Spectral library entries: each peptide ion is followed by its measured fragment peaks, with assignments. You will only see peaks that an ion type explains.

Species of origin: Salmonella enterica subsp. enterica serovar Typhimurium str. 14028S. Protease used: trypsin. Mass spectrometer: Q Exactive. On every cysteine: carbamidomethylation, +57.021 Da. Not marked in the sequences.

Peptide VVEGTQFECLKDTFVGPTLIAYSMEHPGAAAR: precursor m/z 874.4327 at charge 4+
256.130;4 [internal GPT]
312.192;3 [internal PTL]
328.188;5 [b_3]
369.215;3 [internal GPTL]
416.179;3 [internal EGTQ]
513.741;3 [y_10++]
542.305;44 [y_6]
679.364;21 [y_7]
743.876;3 [y_14++]
745.363;3 [b_13-H2O++]
808.405;15 [y_8]
862.432;3 [y_17-H2O++]
912.454;4 [y_18-NH3++]
920.970;4 [y_18++]
939.449;15 [y_9]
994.504;6 [y_19++]
1003.836;4 [y_27+++]
1026.481;44 [y_10]
1093.533;7 [y_21-H2O++]
1099.526;3 [y_30+++]
1102.540;8 [y_21++]
1189.541;64 [y_11]
1260.580;100 [y_12]
1367.662;3 [y_25++]
1373.664;41 [y_13]
1486.741;3 [y_14]
1654.778;3 [b_14]
1684.852;43 [y_16]
1741.862;74 [y_17]
1840.933;18 [y_18]
2332.182;11 [y_22]
3167.536;39 [y_29]
3296.562;72 [y_30]
Estimated probability: 99%